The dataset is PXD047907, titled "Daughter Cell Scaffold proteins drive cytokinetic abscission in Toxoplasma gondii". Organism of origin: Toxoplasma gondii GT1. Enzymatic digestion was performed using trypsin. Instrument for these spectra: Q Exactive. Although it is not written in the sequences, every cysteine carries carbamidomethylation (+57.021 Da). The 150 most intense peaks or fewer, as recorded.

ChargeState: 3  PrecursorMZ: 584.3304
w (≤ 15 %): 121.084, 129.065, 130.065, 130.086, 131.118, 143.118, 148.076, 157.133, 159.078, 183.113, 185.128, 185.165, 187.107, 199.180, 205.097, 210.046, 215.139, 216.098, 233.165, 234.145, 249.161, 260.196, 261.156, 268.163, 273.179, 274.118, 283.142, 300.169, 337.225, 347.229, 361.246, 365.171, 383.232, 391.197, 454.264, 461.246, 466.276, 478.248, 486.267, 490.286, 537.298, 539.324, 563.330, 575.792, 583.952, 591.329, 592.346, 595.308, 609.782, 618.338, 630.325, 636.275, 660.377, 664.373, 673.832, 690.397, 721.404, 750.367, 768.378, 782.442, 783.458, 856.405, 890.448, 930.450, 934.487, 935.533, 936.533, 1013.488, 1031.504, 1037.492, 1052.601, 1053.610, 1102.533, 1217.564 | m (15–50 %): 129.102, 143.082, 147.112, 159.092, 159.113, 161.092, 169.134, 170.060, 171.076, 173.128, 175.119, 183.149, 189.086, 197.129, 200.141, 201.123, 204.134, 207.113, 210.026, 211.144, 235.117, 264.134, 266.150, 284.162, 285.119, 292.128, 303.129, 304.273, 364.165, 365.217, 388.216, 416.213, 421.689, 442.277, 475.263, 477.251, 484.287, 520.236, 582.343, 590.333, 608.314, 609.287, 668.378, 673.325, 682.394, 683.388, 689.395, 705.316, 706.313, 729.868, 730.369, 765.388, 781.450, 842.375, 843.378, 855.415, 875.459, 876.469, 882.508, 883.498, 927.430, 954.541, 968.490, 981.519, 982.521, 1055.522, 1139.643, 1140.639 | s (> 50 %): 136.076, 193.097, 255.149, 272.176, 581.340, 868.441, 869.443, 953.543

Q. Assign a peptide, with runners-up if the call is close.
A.
#1 STNLPVSVATVTPHLSK (0.99)

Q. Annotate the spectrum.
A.
129.102	y1-18
130.086	y1-17
147.112	y1
161.092	a2
171.076	b2-18
189.086	b2
234.145	y2
266.150	PVS-18 internal
284.162	PVS internal
285.119	b3-18
303.129	b3
347.229	y3
388.216	a4
416.213	b4
454.264	PVSVA internal
466.276	y4-18
484.287	y4
563.330	y5-18
581.340	y5
582.343	y5 isotope
595.308	b6-17
664.373	y6-18
668.378	y13^2
682.394	y6
781.450	y7
882.508	y8
935.533	y9-18
936.533	y9-18 isotope
953.543	y9
954.541	y9 isotope
1052.601	y10
1053.610	y10 isotope
1139.643	y11
1140.639	y11 isotope